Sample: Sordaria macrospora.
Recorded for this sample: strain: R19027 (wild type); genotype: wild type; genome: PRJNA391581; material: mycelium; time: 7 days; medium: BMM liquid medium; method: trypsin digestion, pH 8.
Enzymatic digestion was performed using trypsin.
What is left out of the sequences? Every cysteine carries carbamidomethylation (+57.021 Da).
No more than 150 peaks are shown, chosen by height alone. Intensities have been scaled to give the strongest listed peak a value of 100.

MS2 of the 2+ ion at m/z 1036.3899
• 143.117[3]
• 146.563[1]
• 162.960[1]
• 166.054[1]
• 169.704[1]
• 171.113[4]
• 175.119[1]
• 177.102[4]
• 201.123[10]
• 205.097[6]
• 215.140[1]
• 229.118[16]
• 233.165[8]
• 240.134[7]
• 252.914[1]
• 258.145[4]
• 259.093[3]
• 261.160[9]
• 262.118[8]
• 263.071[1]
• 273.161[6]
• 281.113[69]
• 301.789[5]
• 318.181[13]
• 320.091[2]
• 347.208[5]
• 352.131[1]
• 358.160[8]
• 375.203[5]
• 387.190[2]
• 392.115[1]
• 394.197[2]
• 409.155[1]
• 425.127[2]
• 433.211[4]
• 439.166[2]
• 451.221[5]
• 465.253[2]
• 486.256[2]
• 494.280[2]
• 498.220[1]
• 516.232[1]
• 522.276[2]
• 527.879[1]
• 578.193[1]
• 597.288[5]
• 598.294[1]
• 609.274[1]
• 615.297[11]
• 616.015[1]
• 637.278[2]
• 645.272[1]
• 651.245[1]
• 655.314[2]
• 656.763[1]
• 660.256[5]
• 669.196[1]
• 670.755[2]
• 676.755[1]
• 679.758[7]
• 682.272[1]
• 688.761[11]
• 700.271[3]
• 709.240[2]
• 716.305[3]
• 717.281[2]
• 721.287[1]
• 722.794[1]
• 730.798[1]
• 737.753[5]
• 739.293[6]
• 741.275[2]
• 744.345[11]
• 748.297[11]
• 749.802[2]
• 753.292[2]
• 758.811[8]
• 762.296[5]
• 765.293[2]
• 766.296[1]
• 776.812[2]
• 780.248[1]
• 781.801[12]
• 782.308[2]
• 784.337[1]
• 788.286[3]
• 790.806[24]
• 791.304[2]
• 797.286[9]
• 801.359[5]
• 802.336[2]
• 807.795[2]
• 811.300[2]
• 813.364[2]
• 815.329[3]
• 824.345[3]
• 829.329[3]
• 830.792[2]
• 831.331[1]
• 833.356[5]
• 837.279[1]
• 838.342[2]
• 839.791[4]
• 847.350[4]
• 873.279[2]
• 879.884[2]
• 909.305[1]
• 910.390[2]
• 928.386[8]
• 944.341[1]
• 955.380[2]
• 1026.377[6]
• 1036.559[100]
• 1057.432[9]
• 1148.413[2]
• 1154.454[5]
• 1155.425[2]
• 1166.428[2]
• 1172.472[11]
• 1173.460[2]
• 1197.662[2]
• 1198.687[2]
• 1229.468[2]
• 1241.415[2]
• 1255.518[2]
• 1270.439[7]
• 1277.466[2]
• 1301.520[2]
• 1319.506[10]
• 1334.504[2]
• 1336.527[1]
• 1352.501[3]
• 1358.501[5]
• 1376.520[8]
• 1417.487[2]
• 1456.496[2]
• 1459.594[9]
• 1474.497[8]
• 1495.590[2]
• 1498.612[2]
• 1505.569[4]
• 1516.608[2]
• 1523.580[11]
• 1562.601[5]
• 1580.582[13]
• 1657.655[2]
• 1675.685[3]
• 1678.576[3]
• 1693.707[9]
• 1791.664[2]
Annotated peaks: [(281.113, "y2"), (790.806, "b14-98^2+"), (229.118, "b2"), (1580.582, "b14-98"), (318.181, "int FGL"), (615.297, "b5"), (744.345, "b6"), (688.761, "b12-98^2+"), (1172.472, "b10-98"), (1523.580, "b13-98"), (201.123, "a2"), (1319.506, "b11-98"), (1693.707, "b15-98"), (1057.432, "b9-98"), (261.160, "int LF"), (928.386, "b8-98"), (233.165, "int LF-28"), (262.118, "int GFG"), (1474.497, "b12"), (1376.520, "b12-98"), (358.160, "b3"), (240.134, "int EK-18"), (1270.439, "b10"), (205.097, "int GF"), (1026.377, "b8"), (451.221, "y4"), (375.203, "int GFGL"), (762.296, "b13-98^2+"), (597.288, "b5-18"), (737.753, "b12^2+"), (660.256, "b11-98^2+"), (177.102, "int GF-28"), (847.350, "b15-98^2+"), (839.791, "b14^2+"), (258.145, "int EK"), (433.211, "y4-18"), (171.113, "int GL"), (143.117, "int GL-28"), (1678.576, "b14"), (259.093, "int EE"), (1456.496, "b12-18"), (1417.487, "b11"), (486.256, "b4"), (813.364, "b7-98"), (1791.664, "b15"), (320.091, "int DM(ox)G"), (1155.425, "b9"), (709.240, "b11^2+"), (655.314, "y6"), (791.304, "b14-98^2+ M+1"), (394.197, "y3"), (830.792, "b14-18^2+"), (387.190, "int EEK"), (811.300, "b13^2+"), (802.336, "y7"), (465.253, "int FGLF"), (516.232, "int EEKE"), (784.337, "y7-18"), (409.155, "int M(ox)GFG"), (263.071, "int DM(ox)"), (352.131, "int M(ox)GF"), (392.115, "int EDM(ox)"), (598.294, "b5-18 M+1")]
Possible sequences: {"VEEKEES(ph)DEDM(ox)GFGLFD": "98%"}
Modified residues: phosphorylation on S7 and oxidation on M11
Molecular formula: C84H123N18O39PS
Monoisotopic mass: 2070.7653 Da
Share of listed intensity explained: 56%
Bonds covered: 13 of 16
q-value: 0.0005
Stretches of unproven order: V1-E2, S7-D8, F16-D17